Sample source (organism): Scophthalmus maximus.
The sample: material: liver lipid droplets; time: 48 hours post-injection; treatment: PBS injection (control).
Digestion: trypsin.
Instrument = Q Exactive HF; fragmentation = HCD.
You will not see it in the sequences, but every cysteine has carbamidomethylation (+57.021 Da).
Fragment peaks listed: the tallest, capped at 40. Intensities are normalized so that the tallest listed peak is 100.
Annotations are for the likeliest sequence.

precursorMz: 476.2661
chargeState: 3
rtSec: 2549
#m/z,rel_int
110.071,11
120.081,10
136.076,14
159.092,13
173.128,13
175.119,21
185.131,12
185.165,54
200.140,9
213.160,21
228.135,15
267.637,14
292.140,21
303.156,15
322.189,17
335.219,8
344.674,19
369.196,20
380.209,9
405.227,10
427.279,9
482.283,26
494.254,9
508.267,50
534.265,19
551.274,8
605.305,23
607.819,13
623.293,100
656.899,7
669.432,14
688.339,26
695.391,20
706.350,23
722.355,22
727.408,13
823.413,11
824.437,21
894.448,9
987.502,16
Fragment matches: 110.071 -> immonium H; 136.076 -> immonium Y; 175.119 -> y1; 185.165 -> a2; 213.160 -> b2; 369.196 -> y3; 482.283 -> y4; 494.254 -> y8++; 551.274 -> y9++; 607.819 -> y10++; 695.391 -> y6; 824.437 -> y7; 987.502 -> y8
Match: LVLNYENVLGHR
Confidence: confident
Modifications: none | Chemical formula: C64H103N19O18 | Precursor mass error: +2.5 ppm | Explained intensity: 33% | Cleavages seen: 8 of 11 | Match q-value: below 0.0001 | Neutral mass: 1425.776 Da